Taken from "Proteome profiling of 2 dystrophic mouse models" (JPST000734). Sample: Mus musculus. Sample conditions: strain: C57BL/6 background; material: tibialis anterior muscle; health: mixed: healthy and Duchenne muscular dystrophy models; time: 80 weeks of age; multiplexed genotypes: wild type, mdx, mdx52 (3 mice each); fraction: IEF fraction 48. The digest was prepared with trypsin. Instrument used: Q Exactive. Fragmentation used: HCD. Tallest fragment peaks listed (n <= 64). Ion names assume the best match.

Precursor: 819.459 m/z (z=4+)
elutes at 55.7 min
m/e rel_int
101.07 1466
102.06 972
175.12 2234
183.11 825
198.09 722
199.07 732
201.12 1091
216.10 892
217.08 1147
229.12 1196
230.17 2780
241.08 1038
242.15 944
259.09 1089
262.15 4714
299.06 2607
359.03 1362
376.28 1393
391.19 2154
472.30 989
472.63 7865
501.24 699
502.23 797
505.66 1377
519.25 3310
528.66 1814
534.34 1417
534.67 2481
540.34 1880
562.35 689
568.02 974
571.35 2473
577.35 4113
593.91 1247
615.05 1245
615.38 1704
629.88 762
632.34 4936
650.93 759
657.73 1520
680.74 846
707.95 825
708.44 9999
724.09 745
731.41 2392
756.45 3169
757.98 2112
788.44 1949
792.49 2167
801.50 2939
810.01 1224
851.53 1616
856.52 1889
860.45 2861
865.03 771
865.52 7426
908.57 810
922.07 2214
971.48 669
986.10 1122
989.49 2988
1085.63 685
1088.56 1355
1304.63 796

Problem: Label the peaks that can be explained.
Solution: 101.07 = imm. Q; 102.06 = imm. E; 175.12 = y1; 198.09 = int. SQ-18; 199.07 = int. SE-18; 201.12 = int. EV-28; 216.10 = int. SQ; 217.08 = int. SE; 229.12 = int. EV; 230.17 = whole tag; 241.08 = int. EE-18; 242.15 = int. QL; 259.09 = int. EE; 262.15 = y2; 391.19 = y3; 472.63 = b6^3; 501.24 = y4-18; 502.23 = y4-17; 505.66 = b7^3; 519.25 = y4; 534.67 = b8^3; 577.35 = b9^3; 593.91 = b4^2; 615.05 = b10^3; 615.38 = b10^3+i; 632.34 = y5; 650.93 = b5^2; 657.73 = b11^3; 708.44 = b6^2; 731.41 = y6; 757.98 = b7^2; 792.49 = b8-18^2; 801.50 = b8^2; 856.52 = b9-18^2; 860.45 = y7; 865.52 = b9^2; 922.07 = b10^2; 971.48 = y8-18; 986.10 = b11^2; 989.49 = y8; 1085.63 = b13-17^2; 1088.56 = y9; 1304.63 = y11

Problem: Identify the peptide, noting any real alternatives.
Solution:
1) [TMT6plex]-K[TMT6plex]K[TMT6plex]LENDVSQLQSEVEEVIQESR (99%)

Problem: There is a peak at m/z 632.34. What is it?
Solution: The peak at m/z 632.34 belongs to y5, i.e. the last 5 residues (IQESR), charge 1+.

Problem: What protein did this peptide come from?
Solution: Myosin-8 (Myh8, P13542), residues 1731 to 1752.

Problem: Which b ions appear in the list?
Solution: b4, b5, b6, b7, b8, b9, b10 and b11.

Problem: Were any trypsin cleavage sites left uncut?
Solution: Number missed: 2, directly after K1 and K2.